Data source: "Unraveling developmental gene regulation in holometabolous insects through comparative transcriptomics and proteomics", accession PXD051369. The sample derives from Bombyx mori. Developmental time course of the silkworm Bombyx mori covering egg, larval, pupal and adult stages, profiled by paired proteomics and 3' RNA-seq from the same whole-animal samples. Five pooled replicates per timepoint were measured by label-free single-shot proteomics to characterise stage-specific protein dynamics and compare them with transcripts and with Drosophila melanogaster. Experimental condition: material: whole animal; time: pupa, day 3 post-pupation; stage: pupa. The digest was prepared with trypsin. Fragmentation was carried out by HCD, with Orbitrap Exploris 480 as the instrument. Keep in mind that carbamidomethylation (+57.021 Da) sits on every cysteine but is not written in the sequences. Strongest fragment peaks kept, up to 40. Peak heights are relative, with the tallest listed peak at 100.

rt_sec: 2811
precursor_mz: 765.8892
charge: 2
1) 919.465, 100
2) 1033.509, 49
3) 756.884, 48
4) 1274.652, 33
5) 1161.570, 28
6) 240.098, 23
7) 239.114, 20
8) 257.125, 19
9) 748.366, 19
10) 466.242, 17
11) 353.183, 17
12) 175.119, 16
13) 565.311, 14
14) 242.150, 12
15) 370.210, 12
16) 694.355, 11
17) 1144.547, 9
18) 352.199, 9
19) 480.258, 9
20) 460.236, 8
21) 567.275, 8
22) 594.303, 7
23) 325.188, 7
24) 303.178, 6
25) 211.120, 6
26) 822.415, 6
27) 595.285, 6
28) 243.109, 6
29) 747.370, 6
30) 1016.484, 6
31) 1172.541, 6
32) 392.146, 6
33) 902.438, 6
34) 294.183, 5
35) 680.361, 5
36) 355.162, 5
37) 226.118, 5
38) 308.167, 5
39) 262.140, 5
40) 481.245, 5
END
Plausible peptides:
  QQLQNPQEVYQR (prob. 0.99)
Formula: C65H103N21O22
Calculated mass: 1529.7587 Da
Precursor mass error: +3.4 ppm
Intensity explained: 87%
Cleavages seen: 10 of 11
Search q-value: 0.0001
Species: Bombyx mori
Observed mass: 1529.764 Da
Peaks accounted for:
175.119 → y1
303.178 → y2
466.242 → y3
565.311 → y4
694.355 → y5
822.415 → y6
919.465 → y7
460.236 → y7++
1033.509 → y8
1161.570 → y9
1274.652 → y10
257.125 → b2
370.210 → b3
902.438 → y7-NH3
1016.484 → y8-NH3
1144.547 → y9-NH3
239.114 → b2-H2O
240.098 → b2-NH3
352.199 → b3-H2O
353.183 → b3-NH3
480.258 → b4-H2O
481.245 → b4-NH3
594.303 → b5-H2O
595.285 → b5-NH3
756.884 → precursor-H2O++
226.118 → int PQ
242.150 → int QL
243.109 → int QN
355.162 → int PQE